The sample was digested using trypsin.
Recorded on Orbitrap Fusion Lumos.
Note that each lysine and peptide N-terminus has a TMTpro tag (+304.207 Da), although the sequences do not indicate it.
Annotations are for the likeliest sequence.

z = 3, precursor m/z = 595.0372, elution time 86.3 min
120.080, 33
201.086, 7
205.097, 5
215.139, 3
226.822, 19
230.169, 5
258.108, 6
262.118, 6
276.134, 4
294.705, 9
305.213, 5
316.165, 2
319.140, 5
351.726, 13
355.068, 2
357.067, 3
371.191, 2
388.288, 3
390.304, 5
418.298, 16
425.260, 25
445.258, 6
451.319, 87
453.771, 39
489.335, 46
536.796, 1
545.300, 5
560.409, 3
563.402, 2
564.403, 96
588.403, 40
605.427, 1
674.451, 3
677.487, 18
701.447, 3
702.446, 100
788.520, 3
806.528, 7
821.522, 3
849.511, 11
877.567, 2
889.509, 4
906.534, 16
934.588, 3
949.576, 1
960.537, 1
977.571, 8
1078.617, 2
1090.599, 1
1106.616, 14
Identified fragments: 120.080 -> imm(F), 201.086 -> internal AE, 205.097 -> internal FG, 258.108 -> internal GAE, 262.118 -> internal NF, 276.134 -> internal FGA, 305.213 -> cleaved tag, 319.140 -> internal NFG, 371.191 -> internal GAEI, 390.304 -> a1, 418.298 -> b1, 451.319 -> y1, 489.335 -> b2, 560.409 -> a3, 564.403 -> y2, 588.403 -> b3, 674.451 -> a4, 677.487 -> y3, 702.446 -> b4, 788.520 -> y4-H2O, 806.528 -> y4, 821.522 -> a5, 849.511 -> b5, 877.567 -> y5, 889.509 -> b6-NH3, 906.534 -> b6, 934.588 -> y6, 949.576 -> a7, 960.537 -> b7-NH3, 977.571 -> b7, 1078.617 -> a8, 1106.616 -> b8
Rank 1: LAVNFGAEILK, very strong
PTMs: only the fixed ones | Error: -0.2 ppm | Share of listed intensity explained: 80% | Backbone bonds with an ion: 10 of 10 | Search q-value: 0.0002 | Measured neutral mass: 1782.090 Da | Order not shown by the fragments: none